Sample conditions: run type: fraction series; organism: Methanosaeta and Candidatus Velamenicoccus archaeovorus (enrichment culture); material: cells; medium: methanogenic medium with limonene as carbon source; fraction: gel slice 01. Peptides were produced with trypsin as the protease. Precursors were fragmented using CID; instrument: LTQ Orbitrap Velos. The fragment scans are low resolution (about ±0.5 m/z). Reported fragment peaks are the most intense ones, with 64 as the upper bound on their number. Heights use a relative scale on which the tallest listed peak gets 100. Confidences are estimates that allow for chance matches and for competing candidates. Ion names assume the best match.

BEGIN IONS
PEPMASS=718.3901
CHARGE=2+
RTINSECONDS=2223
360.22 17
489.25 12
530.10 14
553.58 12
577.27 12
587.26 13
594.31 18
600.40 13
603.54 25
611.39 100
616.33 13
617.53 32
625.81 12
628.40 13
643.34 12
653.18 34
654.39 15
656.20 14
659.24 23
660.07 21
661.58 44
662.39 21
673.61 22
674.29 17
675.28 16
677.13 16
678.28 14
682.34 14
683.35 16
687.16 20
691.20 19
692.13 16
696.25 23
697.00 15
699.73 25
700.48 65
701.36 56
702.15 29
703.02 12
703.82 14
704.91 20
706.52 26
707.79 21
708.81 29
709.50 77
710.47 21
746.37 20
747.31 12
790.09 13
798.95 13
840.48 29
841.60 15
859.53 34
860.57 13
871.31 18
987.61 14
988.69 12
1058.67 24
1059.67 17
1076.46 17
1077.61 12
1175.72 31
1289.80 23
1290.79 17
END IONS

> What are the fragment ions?
489.25  y4
617.53  y5
746.37  y6
859.53  y7
987.61  y8
1058.67  y9
611.39  y10^2+
577.27  b5
1175.72  b10
1289.80  b11
600.40  y5-17
360.22  b3-18 or y3
709.50  p-18^2+
747.31  y6 isotope
860.57  y7 isotope
1059.67  y9 isotope
1290.79  b11 isotope

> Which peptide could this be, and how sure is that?
ITYAQLEKEVNK
Conf.: 99%
Lower-ranked matches: nothing close

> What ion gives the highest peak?
The peak at m/z 611.39 is the ion y10^2+, which here means the last 10 residues (YAQLEKEVNK), charge 2+.

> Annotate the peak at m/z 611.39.
The signal at m/z 611.39 corresponds to y10^2+, namely the last 10 residues (YAQLEKEVNK), charge 2+.

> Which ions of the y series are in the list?
y4, y5, y6, y7, y8, y9 and y10.